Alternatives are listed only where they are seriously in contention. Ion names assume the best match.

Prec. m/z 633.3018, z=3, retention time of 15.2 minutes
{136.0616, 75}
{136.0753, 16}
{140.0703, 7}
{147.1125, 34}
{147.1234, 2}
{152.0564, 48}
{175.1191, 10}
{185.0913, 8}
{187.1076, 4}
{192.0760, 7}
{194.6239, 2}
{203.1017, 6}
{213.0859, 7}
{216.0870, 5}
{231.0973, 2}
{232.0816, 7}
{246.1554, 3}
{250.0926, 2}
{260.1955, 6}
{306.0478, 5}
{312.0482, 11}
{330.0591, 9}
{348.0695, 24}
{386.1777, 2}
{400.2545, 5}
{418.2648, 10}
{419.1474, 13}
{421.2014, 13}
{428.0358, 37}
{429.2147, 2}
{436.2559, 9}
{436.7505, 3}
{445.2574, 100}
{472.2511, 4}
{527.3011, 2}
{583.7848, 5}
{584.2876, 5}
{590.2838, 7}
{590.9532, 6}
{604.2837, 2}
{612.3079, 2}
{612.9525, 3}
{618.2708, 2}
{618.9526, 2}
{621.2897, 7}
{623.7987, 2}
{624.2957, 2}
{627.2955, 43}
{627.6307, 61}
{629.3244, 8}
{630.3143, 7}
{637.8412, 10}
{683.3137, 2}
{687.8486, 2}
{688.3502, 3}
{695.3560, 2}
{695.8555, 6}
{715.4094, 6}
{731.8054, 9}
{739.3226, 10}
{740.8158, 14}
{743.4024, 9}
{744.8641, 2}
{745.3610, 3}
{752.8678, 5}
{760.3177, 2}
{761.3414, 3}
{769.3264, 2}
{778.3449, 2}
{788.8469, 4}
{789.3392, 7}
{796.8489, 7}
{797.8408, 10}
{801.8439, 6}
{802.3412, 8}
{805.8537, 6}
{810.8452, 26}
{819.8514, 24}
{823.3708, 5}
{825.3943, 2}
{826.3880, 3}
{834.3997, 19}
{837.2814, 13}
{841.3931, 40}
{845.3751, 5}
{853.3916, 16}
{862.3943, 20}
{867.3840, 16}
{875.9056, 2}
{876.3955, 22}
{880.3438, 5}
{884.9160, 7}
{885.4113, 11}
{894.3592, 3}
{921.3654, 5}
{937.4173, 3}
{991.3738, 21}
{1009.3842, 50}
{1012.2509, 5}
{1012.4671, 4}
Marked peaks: {"y1": 147.1125, "y2": 260.1955, "y4": 418.2648, "y8++": 445.2574, "y11++": 637.8412, "y12++": 695.3560, "y13++": 752.8678, "y14++": 834.3997, "y15++": 884.9160, "y15+++": 590.2838, "b2": 231.0973, "b7": 894.3592, "b8": 1009.3842, "b12++": 740.8158, "b13++": 769.3264, "b14++": 819.8514, "b15++": 876.3955, "y4-H2O": 400.2545, "y8-H2O++": 436.2559, "y11-NH3++": 629.3244, "y14-H2O++": 825.3943, "b2-H2O": 213.0859, "b8-H2O": 991.3738, "b12-H2O++": 731.8054, "b13-H2O++": 760.3177, "b14-H2O++": 810.8452, "b15-H2O++": 867.3840, "a2": 203.1017, "prec-H2O+++": 627.2955, "int(DNR)": 386.1777, "int(DSRL)": 472.2511, "imm. Y": 136.0753, "prec-H2O+++ 13C": 627.6307, "y15++ 13C": 885.4113}
Assignment: ETYDDNRDSRLDGTIK
Estimated probability: 98%
Modified residues: none
Chemical formula: C77H124N24O32
Calculated monoisotopic mass: 1896.8813 Da
Precursor mass error: +1.2 ppm
Share of listed intensity explained: 50%
Protein match: TonB-dependent outer membrane receptor (CCNA_01034, A0A0H3C8G9)
Position in protein: 663-678
Protein's organism: Caulobacter vibrioides
Measured neutral mass: 1896.884 Da
Order not shown by the fragments: N6-R7, S9-D12

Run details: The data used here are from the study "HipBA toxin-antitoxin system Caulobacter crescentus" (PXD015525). The sample originates from Caulobacter vibrioides NA1000. Recorded for this sample: strain: NA1000; material: cells; genotype: wild type; time: exponential phase; medium: PYE; extract: SCX fraction, IMAC phosphopeptide enrichment. Proteins were subjected to digestion with trypsin. Tandem mass spectra were obtained on Q Exactive by means of HCD fragmentation.